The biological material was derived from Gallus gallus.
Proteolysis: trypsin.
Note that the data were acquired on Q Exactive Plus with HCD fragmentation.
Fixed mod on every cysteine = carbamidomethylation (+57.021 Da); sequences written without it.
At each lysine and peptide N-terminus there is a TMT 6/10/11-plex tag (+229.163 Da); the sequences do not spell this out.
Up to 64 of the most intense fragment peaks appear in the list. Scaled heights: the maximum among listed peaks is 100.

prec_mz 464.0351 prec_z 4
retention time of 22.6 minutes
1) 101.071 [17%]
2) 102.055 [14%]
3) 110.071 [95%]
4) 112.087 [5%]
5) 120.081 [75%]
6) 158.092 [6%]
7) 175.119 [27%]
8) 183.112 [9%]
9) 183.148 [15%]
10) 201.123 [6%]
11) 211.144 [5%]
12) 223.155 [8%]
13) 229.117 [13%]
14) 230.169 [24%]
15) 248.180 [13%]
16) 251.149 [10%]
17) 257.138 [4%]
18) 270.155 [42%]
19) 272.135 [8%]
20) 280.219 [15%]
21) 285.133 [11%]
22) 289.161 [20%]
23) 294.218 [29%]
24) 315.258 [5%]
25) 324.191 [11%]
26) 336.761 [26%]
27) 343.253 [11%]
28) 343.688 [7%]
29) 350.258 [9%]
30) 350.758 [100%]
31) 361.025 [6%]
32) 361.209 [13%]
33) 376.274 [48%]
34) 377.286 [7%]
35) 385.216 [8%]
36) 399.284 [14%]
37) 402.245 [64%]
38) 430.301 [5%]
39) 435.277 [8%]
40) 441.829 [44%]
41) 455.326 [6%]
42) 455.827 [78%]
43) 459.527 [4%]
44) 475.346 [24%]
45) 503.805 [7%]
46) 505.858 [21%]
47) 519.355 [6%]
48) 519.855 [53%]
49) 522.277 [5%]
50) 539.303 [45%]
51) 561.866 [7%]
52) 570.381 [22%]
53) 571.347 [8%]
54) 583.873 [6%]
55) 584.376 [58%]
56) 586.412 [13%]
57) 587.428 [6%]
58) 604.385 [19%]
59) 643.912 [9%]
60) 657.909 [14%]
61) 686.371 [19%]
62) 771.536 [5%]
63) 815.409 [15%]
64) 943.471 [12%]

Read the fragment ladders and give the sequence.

Precursor m/z 464.0351, charge 4+, neutral mass 1852.111 Da.

y ladder (C-terminus first), start = water + proton (19.018):
y1 175.119: +156.101 = R
y2 289.161: +114.042 = N
y3 402.245: +113.084 = L/I
y4 539.303: +137.058 = H
y5 686.371: +147.068 = F
y6 815.409: +129.038 = E
y7 943.471: +128.062 = Q
Remainder from the last y ion to MH+: 909.65 = a gap, not read here

What the steps support is {909.65}QEFHLNR; they leave the rest open. I and L are not distinguished.

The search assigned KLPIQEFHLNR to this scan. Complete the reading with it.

909.65 = (tmt)-K(tmt)LPI (calculated 909.642)
Its calculated mass is 1852.109 Da, and the precursor gives 1852.111.

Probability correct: 99%
Peaks accounted for: y1 at 175.12, y2 at 289.16, y3 at 402.25, y4 at 539.30, y4^2 at 270.16, y5 at 686.37, y5^2 at 343.69, y6 at 815.41, y7 at 943.47, b1 at 587.43, b1^2 at 294.22, b2^2 at 350.76, b3^2 at 399.28, b4^2 at 455.83, b5^2 at 519.86, b6^2 at 584.38, b7^2 at 657.91, y1-17 at 158.09, y2-17 at 272.14, y4-17 at 522.28, parent-18^4 at 459.53, int LP-28 at 183.15, int LP at 211.14, int HL-28 at 223.16, int HL at 251.15, int FH-28 at 257.14, int FH at 285.13, immonium Q at 101.07, immonium E at 102.06, immonium H at 110.07, immonium R-17 at 112.09, immonium F at 120.08, cleaved tag at 230.17